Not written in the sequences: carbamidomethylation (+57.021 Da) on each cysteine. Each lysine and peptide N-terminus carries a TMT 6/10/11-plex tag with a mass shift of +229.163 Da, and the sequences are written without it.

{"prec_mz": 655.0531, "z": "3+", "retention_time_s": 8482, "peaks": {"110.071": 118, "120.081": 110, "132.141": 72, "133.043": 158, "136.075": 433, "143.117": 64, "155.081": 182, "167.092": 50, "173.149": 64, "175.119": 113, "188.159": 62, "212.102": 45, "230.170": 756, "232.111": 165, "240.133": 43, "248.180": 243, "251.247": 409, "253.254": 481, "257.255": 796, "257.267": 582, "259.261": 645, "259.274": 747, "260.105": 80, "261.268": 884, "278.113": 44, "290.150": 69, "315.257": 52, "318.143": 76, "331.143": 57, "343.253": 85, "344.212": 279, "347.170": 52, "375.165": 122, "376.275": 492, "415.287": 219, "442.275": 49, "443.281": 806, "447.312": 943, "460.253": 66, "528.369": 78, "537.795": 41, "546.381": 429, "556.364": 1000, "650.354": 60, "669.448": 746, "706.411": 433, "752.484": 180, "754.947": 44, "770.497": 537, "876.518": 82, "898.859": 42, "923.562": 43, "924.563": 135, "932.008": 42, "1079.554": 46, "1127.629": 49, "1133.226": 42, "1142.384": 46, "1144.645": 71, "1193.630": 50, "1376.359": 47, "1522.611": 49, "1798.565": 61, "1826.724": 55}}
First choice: NVIITPGYGLCVAK
Estimated confidence: 99%
Modifications: only the fixed ones
Elemental formula: C84[13C]8H153N19[15N]2O23S
Error: -0.2 ppm
Share of listed intensity explained: 57%
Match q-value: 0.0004
Organism: Mytilus galloprovincialis
Neutral mass: 1962.137 Da
Peak identities:
- y1, 376.275
- y2, 447.312
- y3, 546.381
- y4, 706.411
- y6, 876.518
- b1, 344.212
- b2, 443.281
- b3, 556.364
- b4, 669.448
- b5, 770.497
- b7, 924.563
- b9, 1144.645
- b5-H2O, 752.484
- b9-NH3, 1127.629
- a2, 415.287
- a3, 528.369
- PG internal, 155.081
- CV-CO internal, 232.111
- CV internal, 260.105
- GYG internal, 278.113
- PGY internal, 318.143
- GLC internal, 331.143
- PGYG internal, 375.165
- immonium C(cam), 133.043
- immonium Y, 136.075
- cleaved tag, 230.170

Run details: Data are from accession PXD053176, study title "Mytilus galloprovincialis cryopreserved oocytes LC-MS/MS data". Source organism: Mytilus galloprovincialis. Sample details: material: oocytes; multiplexed conditions: seawater control, DMSO 1.5 M, ethylene glycol 1.5 M, each cryoprotectant with flash freezing or monitored slow freezing; fraction: 8. Protease for the digest: trypsin. Instrument of acquisition: LTQ Orbitrap Elite.